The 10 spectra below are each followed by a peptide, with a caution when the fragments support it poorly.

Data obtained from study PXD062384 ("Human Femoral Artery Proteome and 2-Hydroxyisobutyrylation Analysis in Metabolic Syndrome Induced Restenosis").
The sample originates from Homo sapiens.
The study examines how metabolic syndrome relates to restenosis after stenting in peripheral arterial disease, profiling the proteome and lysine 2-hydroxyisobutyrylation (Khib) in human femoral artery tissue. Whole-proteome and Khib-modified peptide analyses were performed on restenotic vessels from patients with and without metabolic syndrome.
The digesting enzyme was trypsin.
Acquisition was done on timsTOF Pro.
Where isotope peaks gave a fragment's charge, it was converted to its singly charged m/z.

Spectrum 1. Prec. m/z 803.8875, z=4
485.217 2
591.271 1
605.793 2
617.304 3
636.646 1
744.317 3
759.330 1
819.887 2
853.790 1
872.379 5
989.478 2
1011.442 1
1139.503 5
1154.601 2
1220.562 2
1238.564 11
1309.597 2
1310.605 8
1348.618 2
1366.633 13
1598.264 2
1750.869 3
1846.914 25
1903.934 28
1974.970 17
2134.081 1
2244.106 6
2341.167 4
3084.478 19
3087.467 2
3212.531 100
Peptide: GAP[Oxidation]GEKGEGGP[Oxidation]P[Oxidation]GVAGPP[Oxidation]GGSGP[Oxidation]AGPP[Oxidation]GPQGVKGER
P(correct): 10%
Also possible: GAP[Oxidation]GEKGEGGP[Oxidation]P[Oxidation]GVAGPP[Oxidation]GGSGPAGPP[Oxidation]GP[Oxidation]QGVKGER 10%; GAP[Oxidation]GEKGEGGP[Oxidation]P[Oxidation]GVAGPP[Oxidation]GGSGPAGP[Oxidation]P[Oxidation]GPQGVKGER 10%; GAP[Oxidation]GEKGEGGP[Oxidation]P[Oxidation]GVAGP[Oxidation]P[Oxidation]GGSGPAGPP[Oxidation]GPQGVKGER 10%
Positional isomers that this scan does not fully resolve.
Assignments (first sequence):
precursor 3212.531
y(21) 1903.934
y(20) 1846.914
y(34) 3084.478
y(22) 1974.970
b(16) 1366.633
b(14) 1238.564
y(25) 2244.106
b(13) 1139.503
b(16)-H2O 1348.618
b(11)²⁺ 485.217
b(29)²⁺ 1220.562
b(15) 1309.597

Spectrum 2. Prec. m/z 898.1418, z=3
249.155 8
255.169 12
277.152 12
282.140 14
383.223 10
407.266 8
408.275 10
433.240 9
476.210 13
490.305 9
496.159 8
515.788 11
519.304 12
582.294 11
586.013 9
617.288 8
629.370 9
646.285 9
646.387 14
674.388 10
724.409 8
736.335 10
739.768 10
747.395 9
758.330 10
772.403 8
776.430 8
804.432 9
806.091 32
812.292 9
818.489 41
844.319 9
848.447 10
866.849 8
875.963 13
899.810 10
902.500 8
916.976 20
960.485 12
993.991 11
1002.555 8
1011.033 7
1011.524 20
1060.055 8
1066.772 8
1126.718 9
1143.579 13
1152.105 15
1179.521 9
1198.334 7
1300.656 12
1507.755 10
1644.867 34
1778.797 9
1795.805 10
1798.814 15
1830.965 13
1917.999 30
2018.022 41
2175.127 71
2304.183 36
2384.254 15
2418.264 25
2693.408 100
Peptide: YILQGVTSWGLGC[Carbamidomethyl]ARPN[Deamidated]KPGVYVR
P(correct): 85%
PTMs: carbamidomethylation on C13 and deamidation on N17; Formula: C122H190N34O33S; Mass error: +3.0 ppm; Order not fixed by the main ion series: Y1-I2, G5-V6, G10-R15, P16-N17, K18-R24
Assignments:
y(20) 2175.127
y(7) 818.489
y(15) 1644.867
y(22)³⁺ 806.091
y(17) 1917.999
y(21)²⁺ 1152.105
y(16) 1830.965
y(21)-NH3²⁺ 1143.579
b(2) 277.152
y(9)²⁺ 515.788
b(6) 674.388
a(2) 249.155

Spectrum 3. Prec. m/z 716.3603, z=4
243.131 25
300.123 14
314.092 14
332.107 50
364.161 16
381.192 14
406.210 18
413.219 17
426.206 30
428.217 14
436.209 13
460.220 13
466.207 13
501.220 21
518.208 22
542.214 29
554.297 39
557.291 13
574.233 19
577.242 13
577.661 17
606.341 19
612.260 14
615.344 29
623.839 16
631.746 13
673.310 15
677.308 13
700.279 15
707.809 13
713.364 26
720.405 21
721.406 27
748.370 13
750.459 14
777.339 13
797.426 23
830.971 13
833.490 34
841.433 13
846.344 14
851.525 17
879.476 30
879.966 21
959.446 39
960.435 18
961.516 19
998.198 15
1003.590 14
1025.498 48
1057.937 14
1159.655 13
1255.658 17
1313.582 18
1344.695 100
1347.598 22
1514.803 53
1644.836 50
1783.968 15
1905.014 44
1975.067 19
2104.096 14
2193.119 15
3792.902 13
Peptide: LESEDVSQAFLEAVAEEKPHVKPYF
P(correct): 90%
PTMs: none; Formula: C131H196N30O42; Mass error: -0.1 ppm; Order not fixed by the main ion series: L1-E2, S3-D5, S7-Q8, F10-E12, A13-V14, A15-V21, P23-F25
Assignments:
y(11) 1344.695
y(13) 1514.803
internal SED 332.107
y(4) 554.297
b(9) 959.446
y(3) 426.206
b(2) 243.131
b(5) 574.233
y(17) 1975.067
y(10)-H2O 1255.658
b(6) 673.310

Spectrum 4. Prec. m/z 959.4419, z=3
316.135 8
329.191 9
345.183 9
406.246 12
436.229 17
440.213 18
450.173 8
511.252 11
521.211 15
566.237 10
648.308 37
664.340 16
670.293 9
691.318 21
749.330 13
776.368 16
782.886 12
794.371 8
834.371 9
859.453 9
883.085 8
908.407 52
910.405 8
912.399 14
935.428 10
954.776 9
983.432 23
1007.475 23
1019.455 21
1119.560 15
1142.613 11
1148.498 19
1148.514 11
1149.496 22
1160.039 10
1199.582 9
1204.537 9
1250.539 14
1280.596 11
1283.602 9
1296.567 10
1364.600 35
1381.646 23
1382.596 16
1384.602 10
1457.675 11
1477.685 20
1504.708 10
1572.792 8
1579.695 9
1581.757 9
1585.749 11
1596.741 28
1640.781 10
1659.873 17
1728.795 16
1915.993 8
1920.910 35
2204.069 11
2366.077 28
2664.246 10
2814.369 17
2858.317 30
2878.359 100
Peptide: [Delta:H(2)C(2)]-ADVQAHGEGQEFSITC[Carbamidomethyl]LVDEEEMKK
P(correct): 80%
Assignments:
y(7) 908.407
b(6) 648.308
b(13)-H2O 1364.600
b(15) 1596.741
y(20) 2366.077
y(8) 1007.475
y(11) 1381.646
b(11) iso1 1149.496
b(10) 1019.455
y(11)²⁺ 691.318
b(14)-H2O 1477.685
b(11) 1148.498
b(4) 440.213
internal VQAH 436.229
y(14) 1728.795
y(5) 664.340
b(13) 1382.596
y(3) 406.246
y(10) 1280.596
b(5) 511.252
y(23) 2664.246
b(17)²⁺ 935.428
b(11)-NH3²⁺ 566.237
b(15)-NH3 1579.695
b(8) 834.371
y(13) 1581.757

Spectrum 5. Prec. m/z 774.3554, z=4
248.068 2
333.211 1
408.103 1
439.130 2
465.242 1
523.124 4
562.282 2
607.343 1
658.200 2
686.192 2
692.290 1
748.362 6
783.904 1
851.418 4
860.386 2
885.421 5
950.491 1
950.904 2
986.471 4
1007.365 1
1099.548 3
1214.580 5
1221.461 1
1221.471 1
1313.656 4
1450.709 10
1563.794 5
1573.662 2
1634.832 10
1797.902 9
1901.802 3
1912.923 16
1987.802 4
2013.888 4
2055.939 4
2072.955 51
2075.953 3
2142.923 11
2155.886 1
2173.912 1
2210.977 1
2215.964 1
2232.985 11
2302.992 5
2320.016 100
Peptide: unassigned

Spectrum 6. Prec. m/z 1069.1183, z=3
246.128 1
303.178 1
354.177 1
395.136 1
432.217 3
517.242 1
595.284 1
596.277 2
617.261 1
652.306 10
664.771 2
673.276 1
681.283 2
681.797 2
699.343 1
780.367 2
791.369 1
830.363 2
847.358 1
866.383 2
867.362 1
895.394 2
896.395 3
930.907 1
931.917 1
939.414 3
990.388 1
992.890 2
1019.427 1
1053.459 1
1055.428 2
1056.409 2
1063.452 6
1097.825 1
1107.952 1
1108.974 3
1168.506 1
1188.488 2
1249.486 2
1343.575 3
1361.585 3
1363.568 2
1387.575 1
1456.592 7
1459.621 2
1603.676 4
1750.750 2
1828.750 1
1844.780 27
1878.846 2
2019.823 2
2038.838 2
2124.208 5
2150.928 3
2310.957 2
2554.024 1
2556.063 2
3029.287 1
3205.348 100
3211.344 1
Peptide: no peptide assigned

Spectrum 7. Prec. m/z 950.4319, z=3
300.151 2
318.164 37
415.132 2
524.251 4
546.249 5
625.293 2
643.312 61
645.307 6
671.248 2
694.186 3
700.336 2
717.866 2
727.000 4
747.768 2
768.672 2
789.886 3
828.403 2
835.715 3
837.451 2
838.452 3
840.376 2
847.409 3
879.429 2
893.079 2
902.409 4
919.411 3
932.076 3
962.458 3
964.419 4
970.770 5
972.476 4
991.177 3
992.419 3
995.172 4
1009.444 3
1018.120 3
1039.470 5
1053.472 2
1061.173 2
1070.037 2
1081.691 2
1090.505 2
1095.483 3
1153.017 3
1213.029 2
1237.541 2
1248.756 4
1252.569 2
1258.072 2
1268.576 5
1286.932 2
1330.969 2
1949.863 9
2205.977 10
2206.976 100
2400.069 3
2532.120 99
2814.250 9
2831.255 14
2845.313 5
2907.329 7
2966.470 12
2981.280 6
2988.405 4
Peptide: KGPVPAATN[Deamidated]GC[Carbamidomethyl]TGDAN[Deamidated]GHLQEEPPMPTT
P(correct): 45%
Assignments:
b(22) 2206.976
b(25) 2532.120
y(6) 643.312
y(3) 318.164
b(21)²⁺ 1039.470
b(19)-NH3²⁺ 902.409
b(22)-NH3²⁺ 1095.483
b(9) 837.451

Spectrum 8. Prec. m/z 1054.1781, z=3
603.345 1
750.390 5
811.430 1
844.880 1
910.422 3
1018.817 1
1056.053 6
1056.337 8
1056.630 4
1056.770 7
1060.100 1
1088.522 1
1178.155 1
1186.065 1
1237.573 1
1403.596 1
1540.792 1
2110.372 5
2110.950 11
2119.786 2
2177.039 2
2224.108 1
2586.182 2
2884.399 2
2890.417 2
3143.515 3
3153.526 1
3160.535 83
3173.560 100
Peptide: YIQVVYLHN[Deamidated]NNISVVGSSDFC[Carbamidomethyl]PPGHNTK
P(correct): 20%
Also possible: YIQVVYLHNN[Deamidated]NISVVGSSDFC[Carbamidomethyl]PPGHNTK 15%; YIQVVYLHNNN[Deamidated]ISVVGSSDFC[Carbamidomethyl]PPGHNTK 15%
Positional isomers that this scan does not fully resolve.
Assignments (first sequence):
y(7) 750.390
y(8) 910.422
y(26) 2884.399
b(5) 603.345
y(16)²⁺ 844.880
y(13) 1403.596

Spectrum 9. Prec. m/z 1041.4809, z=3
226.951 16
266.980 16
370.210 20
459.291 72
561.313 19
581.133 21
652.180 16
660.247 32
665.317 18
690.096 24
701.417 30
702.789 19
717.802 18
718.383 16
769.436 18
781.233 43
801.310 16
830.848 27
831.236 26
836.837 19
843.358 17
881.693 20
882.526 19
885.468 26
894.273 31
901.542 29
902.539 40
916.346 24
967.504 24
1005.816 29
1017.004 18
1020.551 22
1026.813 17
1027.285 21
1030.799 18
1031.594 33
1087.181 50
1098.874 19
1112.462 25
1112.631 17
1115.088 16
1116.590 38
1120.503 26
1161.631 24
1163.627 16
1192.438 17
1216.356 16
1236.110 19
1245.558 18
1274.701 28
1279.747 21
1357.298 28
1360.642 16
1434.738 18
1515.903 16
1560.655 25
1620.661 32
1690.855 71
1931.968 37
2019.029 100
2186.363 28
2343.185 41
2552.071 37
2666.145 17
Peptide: C[Cysteinyl]DQDAQNPLSAGLQGAC[Carbamidomethyl]LMETVELLQAK
P(correct): 85%
PTMs: cysteinylation on C1 and carbamidomethylation on C17; Formula: C127H212N36O47S4; Mass error: +0.6 ppm; Order not fixed by the main ion series: C1-D4, P8-L9, A11-L13, G15-A16, M19-E20, T21-V22, E23-L24, L25-K28
Assignments:
y(19) 2019.029
y(4) 459.291
y(15) 1690.855
y(22) 2343.185
y(18) 1931.968
b(7) 894.273
y(6) 701.417
y(8) 901.542
y(11) 1274.701
b(14) 1560.655
y(10) 1161.631
b(4) 581.133
internal AGLQ 370.210
y(12) 1434.738
b(5) 652.180
y(21)²⁺ 1115.088

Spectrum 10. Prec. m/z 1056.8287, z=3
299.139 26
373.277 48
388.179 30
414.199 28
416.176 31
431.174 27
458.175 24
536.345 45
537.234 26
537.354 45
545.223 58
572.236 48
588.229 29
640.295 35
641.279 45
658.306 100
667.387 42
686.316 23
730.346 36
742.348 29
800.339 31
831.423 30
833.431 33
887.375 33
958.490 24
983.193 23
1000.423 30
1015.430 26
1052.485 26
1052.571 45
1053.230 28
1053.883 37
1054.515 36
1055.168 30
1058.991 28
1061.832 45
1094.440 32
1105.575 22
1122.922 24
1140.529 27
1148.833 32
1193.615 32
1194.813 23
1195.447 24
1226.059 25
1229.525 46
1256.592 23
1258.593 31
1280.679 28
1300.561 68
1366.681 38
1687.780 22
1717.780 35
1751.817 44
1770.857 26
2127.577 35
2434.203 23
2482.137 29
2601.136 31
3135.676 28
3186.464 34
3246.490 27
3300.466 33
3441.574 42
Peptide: NSVDELNN[Deamidated]NVEAVSQTSSSSFQYMYLLK
P(correct): 65%
Also possible: NSVDELN[Deamidated]NNVEAVSQTSSSSFQYMYLLK 20%
Positional isomers that this scan does not fully resolve.
Assignments (first sequence):
b(6) 658.306
b(12) 1300.561
b(5) 545.223
y(3) 373.277
b(11) 1229.525
b(6)-NH3 641.279
y(4) 536.345
y(15)-H2O 1751.817
y(5) 667.387
y(11) 1366.681
b(6)-H2O 640.295
b(8) 887.375
b(4) 416.176
internal NVEA 414.199
internal SVDE 431.174
internal YMY 458.175
y(7) 958.490
y(8) 1105.575